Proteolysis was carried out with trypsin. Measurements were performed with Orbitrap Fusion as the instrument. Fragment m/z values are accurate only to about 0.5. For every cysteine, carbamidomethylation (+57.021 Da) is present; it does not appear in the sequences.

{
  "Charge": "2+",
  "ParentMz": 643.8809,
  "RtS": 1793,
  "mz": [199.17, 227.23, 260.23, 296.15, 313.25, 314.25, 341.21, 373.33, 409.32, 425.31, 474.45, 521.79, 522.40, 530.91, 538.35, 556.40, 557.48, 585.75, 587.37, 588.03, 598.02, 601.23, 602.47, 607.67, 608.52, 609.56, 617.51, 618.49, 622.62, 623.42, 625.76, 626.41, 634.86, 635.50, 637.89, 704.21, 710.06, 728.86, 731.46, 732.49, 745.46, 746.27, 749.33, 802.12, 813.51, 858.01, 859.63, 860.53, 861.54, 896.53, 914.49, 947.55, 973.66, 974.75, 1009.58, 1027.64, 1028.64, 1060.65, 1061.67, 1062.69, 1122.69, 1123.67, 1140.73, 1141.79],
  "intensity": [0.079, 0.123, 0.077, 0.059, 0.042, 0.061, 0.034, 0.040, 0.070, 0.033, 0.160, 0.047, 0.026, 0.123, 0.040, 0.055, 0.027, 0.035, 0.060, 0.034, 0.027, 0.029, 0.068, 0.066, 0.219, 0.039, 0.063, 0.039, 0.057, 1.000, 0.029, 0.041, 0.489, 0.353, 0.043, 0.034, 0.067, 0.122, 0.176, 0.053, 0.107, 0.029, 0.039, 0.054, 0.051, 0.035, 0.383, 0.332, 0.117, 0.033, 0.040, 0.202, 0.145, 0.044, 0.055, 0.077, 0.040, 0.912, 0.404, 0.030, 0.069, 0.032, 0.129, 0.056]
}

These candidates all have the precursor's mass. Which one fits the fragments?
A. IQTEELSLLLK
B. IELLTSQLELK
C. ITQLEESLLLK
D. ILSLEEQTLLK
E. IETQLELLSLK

D (ILSLEEQTLLK). For the b and y ions, the match counts are 7 for A, 6 for B, 7 for C, 17 for D and 6 for E.

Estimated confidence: almost certain
What each peak is: a2 at 199.17; b2 at 227.23; y2 at 260.23; b3 at 314.25; y3 at 373.33; b4-H2O at 409.32; y4 at 474.45; y9 2+ at 530.91; b5-H2O at 538.35; b5 at 556.40; y10 2+ at 587.37; y5 at 602.47; precursor-H2O 2+ at 634.86; y6 at 731.46; y6 iso1 at 732.49; b7 at 813.51; y7 at 860.53; y7 iso1 at 861.54; b8-H2O at 896.53; b8 at 914.49; y8 at 973.66; y8 iso1 at 974.75; b9-H2O at 1009.58; b9 at 1027.64; b9 iso1 at 1028.64; y9 at 1060.65; y9 iso1 at 1061.67; b10-H2O at 1122.69; b10 at 1140.73; b10 iso1 at 1141.79